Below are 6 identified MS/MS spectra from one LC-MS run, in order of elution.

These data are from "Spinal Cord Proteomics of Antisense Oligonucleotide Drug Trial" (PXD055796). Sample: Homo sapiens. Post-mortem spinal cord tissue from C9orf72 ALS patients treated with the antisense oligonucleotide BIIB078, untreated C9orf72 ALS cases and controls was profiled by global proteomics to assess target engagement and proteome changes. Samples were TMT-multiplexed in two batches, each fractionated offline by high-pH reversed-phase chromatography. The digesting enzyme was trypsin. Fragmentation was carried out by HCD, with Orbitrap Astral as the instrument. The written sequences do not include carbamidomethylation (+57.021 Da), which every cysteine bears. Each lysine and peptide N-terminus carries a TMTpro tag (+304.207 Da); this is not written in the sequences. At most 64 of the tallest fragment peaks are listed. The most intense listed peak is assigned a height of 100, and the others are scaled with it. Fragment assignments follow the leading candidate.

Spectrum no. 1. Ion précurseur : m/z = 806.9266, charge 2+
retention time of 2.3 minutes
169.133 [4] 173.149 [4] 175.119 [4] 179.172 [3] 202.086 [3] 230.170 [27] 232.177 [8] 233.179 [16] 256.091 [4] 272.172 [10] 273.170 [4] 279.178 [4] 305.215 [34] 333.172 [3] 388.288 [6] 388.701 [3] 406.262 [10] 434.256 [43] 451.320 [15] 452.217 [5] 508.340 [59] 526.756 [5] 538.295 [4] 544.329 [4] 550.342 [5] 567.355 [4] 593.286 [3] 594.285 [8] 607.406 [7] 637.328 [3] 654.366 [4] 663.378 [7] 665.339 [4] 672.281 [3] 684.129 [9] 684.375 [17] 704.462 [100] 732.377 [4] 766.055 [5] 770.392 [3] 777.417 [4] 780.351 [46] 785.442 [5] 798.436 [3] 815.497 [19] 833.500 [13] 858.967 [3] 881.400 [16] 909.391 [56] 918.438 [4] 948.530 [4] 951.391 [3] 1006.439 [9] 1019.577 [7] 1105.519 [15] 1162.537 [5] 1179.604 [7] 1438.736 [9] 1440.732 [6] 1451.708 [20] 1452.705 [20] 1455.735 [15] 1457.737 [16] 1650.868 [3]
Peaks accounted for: 451.32 (y1 +K) | 508.34 (y2 +G) | 607.41 (y3 +V) | 704.46 (y4 +P) | 833.50 (y5 +E) | 948.53 (y6 +D) | 1019.58 (y7 +A) | 1179.60 (y8 +C) | 434.26 (b1 +E) | 594.29 (b2 +C) | 780.35 (b4 +AD) | 909.39 (b5 +E) | 1006.44 (b6 +P) | 1105.52 (b7 +V) | 1162.54 (b8 +G) | 815.50 (y5-H2O) | 406.26 (a1) | 637.33 (a3) | 881.40 (a5) | 305.22 (cleaved tag)
Assignment: ECADEPVGK, high, 99%
Elemental formula: C56[13C]14H115N13[15N]4O23S
Error: -2.3 ppm
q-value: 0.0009
From protein: Golgi apparatus protein 1 (GLG1, Q92896)
Protein's organism: Homo sapiens
Stretches of unproven order: none

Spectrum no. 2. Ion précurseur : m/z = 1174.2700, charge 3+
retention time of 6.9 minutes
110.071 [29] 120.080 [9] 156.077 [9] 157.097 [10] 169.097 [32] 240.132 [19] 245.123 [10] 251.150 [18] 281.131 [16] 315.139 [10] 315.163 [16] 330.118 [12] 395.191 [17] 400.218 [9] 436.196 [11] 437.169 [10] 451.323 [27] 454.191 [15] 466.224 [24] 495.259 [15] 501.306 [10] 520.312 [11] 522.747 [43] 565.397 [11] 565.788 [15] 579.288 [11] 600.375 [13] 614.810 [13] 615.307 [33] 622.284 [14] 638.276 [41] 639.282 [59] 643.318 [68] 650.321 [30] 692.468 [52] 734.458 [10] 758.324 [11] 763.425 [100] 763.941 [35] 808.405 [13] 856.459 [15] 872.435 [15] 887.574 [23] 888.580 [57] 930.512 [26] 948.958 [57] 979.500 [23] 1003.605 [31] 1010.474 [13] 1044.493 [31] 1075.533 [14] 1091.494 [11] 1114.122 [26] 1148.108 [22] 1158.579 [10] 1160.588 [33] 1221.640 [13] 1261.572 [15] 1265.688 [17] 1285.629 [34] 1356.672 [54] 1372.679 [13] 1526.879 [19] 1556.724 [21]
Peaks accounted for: 451.32 (y1 +K) | 692.47 (y3 +QL) | 888.58 (y5 +PV) | 1003.61 (y6 +D) | 763.43 (y11 2+) | 872.44 (b5) | 1044.49 (b7 +GD) | 522.75 (b7 2+) | 579.29 (b8 2+ +I) | 614.81 (b9 2+ +A) | 1285.63 (b10 +G) | 643.32 (b10 2+) | 1356.67 (b11 +A) | 501.31 (a2) | 600.38 (a3) | 240.13 (int. APA) | 395.19 (int. PEAP) | 638.28 (int. PPAEQD) | 110.07 (imm H)
Assignment: SHVEDGDIAGAPASSPEAPPAEQDPVQLK, fairly high, 90%
Elemental formula: C140[13C]14H244N36[15N]4O53
Error: -2.7 ppm
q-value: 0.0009
From protein: Ribosome-binding protein 1 (RRBP1, Q9P2E9)
Protein's organism: Homo sapiens
Stretches of unproven order: S1-D5, G6-D7, P12-A18, P19-Q23, P25-V26, Q27-L28

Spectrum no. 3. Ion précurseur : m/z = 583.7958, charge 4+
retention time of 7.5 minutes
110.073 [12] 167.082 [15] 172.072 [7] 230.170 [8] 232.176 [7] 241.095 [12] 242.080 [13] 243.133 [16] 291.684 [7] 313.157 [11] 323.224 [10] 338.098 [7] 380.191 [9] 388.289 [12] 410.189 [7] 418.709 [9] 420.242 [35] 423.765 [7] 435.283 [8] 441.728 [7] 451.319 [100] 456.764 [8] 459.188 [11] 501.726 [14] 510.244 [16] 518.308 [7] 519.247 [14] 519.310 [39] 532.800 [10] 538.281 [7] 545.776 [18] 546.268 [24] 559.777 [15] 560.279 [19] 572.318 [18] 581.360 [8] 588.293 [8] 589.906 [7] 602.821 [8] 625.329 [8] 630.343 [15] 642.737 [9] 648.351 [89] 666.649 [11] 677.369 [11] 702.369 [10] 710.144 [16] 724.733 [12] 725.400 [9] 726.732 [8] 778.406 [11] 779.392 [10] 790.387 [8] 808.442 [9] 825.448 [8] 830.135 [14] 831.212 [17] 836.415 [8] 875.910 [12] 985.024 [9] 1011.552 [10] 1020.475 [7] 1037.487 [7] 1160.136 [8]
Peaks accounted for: 451.32 (y1 +K) | 291.68 (y2 2+ +M) | 825.45 (y4 +NE) | 420.24 (b1 +D) | 519.31 (b2 +V) | 648.35 (b3 +E) | 779.39 (b4 +M) | 836.42 (b5 +G) | 1037.49 (b7 +NS) | 630.34 (b3-H2O)
Assignment: DVEMGNSVIEENEMK, high, 99%
Elemental formula: C85[13C]14H164N20[15N]4O35S2
Error: -1.8 ppm
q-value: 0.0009
From protein: Excitatory amino acid transporter 1 (SLC1A3, P43003)
Protein's organism: Homo sapiens
Stretches of unproven order: N6-S7, V8-E11, N12-E13

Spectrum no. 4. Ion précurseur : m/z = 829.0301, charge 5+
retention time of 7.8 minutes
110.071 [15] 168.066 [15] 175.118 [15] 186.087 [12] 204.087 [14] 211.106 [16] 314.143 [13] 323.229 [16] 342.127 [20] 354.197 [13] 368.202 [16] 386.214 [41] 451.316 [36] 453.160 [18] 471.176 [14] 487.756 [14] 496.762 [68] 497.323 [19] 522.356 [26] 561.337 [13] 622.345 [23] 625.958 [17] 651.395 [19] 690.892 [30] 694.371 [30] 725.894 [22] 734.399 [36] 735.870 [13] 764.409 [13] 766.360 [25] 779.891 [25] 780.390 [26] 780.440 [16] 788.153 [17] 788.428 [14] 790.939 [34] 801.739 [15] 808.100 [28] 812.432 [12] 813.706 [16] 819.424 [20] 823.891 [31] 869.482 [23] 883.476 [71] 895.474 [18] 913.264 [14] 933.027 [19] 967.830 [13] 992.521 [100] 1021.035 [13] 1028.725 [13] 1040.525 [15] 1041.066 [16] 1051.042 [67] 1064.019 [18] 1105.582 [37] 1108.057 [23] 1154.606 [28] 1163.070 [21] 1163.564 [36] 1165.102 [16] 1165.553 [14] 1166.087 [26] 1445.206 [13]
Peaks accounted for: 451.32 (y1 +K) | 522.36 (y2 +A) | 651.40 (y3 +E) | 780.44 (y4 +E) | 895.47 (y5 +D) | 992.52 (y6 +P) | 496.76 (y6 2+) | 497.32 (b3 2+ +QKQ) | 690.89 (b6 2+ +EEE) | 734.40 (b7 2+ +S) | 790.94 (b8 2+ +L) | 883.48 (b10 2+ +GQ) | 933.03 (b11 2+ +V) | 1041.07 (b13 2+ +TD) | 1154.61 (b15 2+ +QV) | 487.76 (y6-H2O 2+) | 725.89 (b7-NH3 2+) | 314.14 (int. NAQ) | 342.13 (int. PDE)
Assignment: QKQEEESLGQVTDQVEVNAQNSVPDEEAK, high, 99%
Elemental formula: C156[13C]21H289N41[15N]6O65
Error: -3.4 ppm
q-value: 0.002
From protein: Caldesmon (CALD1, Q05682)
Protein's organism: Homo sapiens
Stretches of unproven order: Q1-Q3, G9-Q10, T12-D13, Q14-V15, E16-V23

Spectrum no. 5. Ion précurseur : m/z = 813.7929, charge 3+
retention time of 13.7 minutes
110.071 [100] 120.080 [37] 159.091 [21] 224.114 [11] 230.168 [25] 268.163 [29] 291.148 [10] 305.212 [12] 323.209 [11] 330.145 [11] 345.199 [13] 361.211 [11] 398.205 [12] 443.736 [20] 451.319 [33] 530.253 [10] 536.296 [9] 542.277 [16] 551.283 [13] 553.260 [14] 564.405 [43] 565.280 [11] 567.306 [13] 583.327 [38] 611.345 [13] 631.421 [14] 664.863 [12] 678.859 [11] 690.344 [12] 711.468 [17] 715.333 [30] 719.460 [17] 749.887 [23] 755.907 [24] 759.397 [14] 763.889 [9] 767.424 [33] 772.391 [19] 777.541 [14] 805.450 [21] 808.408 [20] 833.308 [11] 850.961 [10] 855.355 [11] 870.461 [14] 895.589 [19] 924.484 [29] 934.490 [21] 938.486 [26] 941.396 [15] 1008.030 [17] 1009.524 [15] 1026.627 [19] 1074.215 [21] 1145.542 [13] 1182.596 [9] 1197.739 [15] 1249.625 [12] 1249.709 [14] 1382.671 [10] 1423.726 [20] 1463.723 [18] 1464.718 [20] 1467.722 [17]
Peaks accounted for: 451.32 (y1 +K) | 564.41 (y2 +L) | 711.47 (y3 +F) | 895.59 (y5 +AI) | 1026.63 (y6 +M) | 567.31 (b2 +FD) | 767.42 (b4 +LS) | 1009.52 (b6 +QN) | 678.86 (b9 2+ +HPL) | 808.41 (b12 2+ +GMA) | 938.49 (b14 2+ +IF) | 565.28 (b7-NH3 2+) | 763.89 (b11-H2O 2+) | 268.16 (int. PLG) | 583.33 (int. PLGMAI) | 110.07 (imm H) | 120.08 (imm F) | 305.21 (cleaved tag)
Assignment: FDLSQNHPLGMAIFLK, high, 99%
Elemental formula: C101[13C]14H181N23[15N]4O28S
Error: -3.0 ppm
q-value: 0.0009
From protein: Fatty acid synthase (FASN, P49327)
Protein's organism: Homo sapiens
Stretches of unproven order: F1-D2, L3-S4, Q5-N6, H7-L9

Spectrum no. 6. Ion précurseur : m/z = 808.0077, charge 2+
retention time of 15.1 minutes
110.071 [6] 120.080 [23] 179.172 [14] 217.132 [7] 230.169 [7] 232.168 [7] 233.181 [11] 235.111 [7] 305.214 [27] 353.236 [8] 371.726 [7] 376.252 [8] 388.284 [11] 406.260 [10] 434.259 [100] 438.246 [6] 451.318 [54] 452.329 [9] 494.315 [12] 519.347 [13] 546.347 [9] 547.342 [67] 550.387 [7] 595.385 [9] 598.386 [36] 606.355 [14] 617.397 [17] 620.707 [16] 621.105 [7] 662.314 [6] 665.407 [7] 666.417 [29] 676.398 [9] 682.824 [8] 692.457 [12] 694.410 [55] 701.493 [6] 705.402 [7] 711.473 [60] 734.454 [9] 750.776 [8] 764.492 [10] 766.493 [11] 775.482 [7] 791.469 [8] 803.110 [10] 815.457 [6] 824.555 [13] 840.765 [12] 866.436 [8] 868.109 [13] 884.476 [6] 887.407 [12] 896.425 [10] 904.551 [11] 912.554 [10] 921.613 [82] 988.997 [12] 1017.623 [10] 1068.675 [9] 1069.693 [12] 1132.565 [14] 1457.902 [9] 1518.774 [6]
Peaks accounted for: 451.32 (y1 +K) | 598.39 (y2 +F) | 711.47 (y3 +L) | 824.56 (y4 +L) | 921.61 (y5 +P) | 1068.68 (y6 +F) | 434.26 (b1 +E) | 547.34 (b2 +L) | 694.41 (b3 +F) | 791.47 (b4 +P) | 904.55 (b5 +L) | 1017.62 (b6 +L) | 676.40 (b3-H2O) | 406.26 (a1) | 519.35 (a2) | 666.42 (a3) | 120.08 (imm F) | 305.21 (cleaved tag)
Assignment: ELFPLLFK, high, 99%
Elemental formula: C68[13C]14H129N11[15N]4O17
Error: -2.1 ppm
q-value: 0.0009
From protein: Leucine-rich repeat-containing protein 14 (LRRC14, Q15048)
Protein's organism: Homo sapiens
Stretches of unproven order: none